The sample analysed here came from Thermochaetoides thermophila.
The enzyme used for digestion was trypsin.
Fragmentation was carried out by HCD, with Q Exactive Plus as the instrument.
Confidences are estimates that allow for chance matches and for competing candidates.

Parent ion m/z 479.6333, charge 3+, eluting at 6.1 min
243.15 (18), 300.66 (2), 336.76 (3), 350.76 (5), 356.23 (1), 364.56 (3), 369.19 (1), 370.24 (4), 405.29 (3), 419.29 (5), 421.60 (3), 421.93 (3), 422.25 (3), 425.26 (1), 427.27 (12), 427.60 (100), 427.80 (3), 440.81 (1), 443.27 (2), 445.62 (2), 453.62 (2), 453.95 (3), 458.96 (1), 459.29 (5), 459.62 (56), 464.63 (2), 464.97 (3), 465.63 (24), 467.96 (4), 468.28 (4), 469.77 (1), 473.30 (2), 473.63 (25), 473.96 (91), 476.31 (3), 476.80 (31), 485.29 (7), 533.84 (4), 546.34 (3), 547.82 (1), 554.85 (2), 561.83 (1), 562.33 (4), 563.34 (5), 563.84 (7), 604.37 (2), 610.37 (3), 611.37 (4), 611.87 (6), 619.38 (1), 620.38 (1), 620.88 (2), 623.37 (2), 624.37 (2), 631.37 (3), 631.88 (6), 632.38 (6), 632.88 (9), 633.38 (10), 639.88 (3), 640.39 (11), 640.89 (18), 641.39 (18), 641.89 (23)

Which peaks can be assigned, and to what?
prec-NH3+++ 473.96
b4++ 476.80
prec-H2O+++ 473.63
y4++ 243.15
y4 485.29
b2++ 350.76
b3++ 419.29
b5-NH3++ 546.34
y5++ 300.66
b5++ 554.85
b7-NH3++ 623.37
y7++ 547.82
y6++ 369.19

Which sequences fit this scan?
(tmt)-LK(tmt)HDRPGR - 0.95

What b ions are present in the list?
b2, b3, b4 and b5.

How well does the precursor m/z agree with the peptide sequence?
The error is +0.2 ppm, given a calculated m/z of 479.6332.

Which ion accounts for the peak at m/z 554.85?
The annotation at m/z 554.85 is b5++, which stands for the first 5 residues (LKHDR), charge 2+.